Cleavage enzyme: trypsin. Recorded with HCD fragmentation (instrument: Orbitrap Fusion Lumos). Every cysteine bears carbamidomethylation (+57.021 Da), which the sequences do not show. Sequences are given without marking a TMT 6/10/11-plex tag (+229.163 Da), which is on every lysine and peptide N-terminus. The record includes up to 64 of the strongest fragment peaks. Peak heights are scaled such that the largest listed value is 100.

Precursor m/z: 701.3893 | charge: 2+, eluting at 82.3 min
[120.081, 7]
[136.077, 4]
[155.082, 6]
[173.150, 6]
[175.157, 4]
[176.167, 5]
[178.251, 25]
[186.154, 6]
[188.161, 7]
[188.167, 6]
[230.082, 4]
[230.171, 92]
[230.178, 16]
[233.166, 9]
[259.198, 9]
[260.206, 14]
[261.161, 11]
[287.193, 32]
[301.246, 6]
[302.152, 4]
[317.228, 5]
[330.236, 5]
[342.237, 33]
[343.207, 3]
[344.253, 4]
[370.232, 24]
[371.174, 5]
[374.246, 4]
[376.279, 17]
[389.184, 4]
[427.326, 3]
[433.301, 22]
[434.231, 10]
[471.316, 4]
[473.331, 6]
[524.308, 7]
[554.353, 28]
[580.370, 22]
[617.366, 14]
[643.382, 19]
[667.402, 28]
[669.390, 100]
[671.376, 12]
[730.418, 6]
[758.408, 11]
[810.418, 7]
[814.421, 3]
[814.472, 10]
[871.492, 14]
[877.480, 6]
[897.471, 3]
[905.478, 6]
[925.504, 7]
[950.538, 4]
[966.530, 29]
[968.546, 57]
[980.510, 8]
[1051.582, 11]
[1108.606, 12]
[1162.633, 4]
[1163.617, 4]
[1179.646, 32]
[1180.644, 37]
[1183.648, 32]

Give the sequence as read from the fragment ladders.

For the precursor at m/z 701.3893 in charge state 2+, the neutral mass is 1400.764 Da.

The y-ion series, read from the C-terminus, with a start of 19.018 (water plus a proton):
y1 376.279: +357.261 = K(+229.16)
y2 433.301: +57.022 = G
y3 580.370: +147.069 = F
y4 667.402: +87.032 = S
y5 814.472: +147.070 = F
y6 871.492: +57.020 = G
y7 968.546: +97.054 = P
Intact peptide (MH+) less the final y ion: 433.23 = a gap that may be G + M(+15.99), after taking off the terminal +229.16 (this step gives no order)

b series, reading in from the N-terminus, initial value a proton (1.007):
b1 287.193: +286.186 = G with the terminal +229.16
b2 434.231: +147.038 = M(+15.99)

Result: GM(+15.99)PGFSFGK, 1400.753 Da (calculated).

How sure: very strong, 99%
Explained peaks: 120.08 F immonium; 230.17 tag ion; 259.20 a1; 287.19 b1; 302.15 int PGF; 370.23 b2-CH4SO; 376.28 y1; 389.18 int PGFS; 433.30 y2; 434.23 b2; 524.31 b4-CH4SO; 580.37 y3; 667.40 y4; 669.39 precursor-CH4SO^2; 671.38 b5-CH4SO; 758.41 b6-CH4SO; 814.47 y5; 871.49 y6; 905.48 b7-CH4SO; 950.54 y7-H2O; 968.55 y7; 1051.58 y8-CH4SO